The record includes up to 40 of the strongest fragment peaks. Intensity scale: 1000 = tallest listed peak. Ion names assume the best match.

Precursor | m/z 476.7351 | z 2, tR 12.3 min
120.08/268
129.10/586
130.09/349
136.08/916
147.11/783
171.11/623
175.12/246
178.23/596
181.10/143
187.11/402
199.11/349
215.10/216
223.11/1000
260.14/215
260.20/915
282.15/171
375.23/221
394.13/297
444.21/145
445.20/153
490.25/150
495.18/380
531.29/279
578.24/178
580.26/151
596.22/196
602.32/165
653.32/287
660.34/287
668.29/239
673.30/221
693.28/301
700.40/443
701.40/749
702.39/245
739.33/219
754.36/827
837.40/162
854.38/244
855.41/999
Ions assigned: 147.11 y1 +K | 260.20 y2 +I | 375.23 y3 +D | 490.25 y4 +D | 653.32 y5 +Y | 754.36 y6 +T | 855.41 y7 +T | 199.11 b2 +PT | 578.24 b5 +TYD | 693.28 b6 +D | 129.10 y1-H2O | 130.09 y1-NH3 | 837.40 y7-H2O | 181.10 b2-H2O | 282.15 b3-H2O | 445.20 b4-H2O | 171.11 a2 | 394.13 internal-YDD | 136.08 immonium Y
Peptide: PTTYDDIK
Chance of being right: 99%
Precursor error: +0.8 ppm
Share of listed intensity explained: 55%
Bond coverage: 7 of 7
Precursor neutral mass: 951.456 Da

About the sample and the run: The biological material was derived from Pyropia haitanensis. The study asks how the intertidal red alga Neoporphyra haitanensis responds at the protein level to desiccation and rehydration cycling. Thalli were air-dried to set relative water contents and then rehydrated. These runs compare fully hydrated thalli with thalli dried to 5% relative water content, using label-free proteomics. Recorded for this sample: material: thalli; treatment: desiccation to 5% relative water content. Digested with trypsin. Instrument: Orbitrap Fusion Lumos (fragmentation by HCD).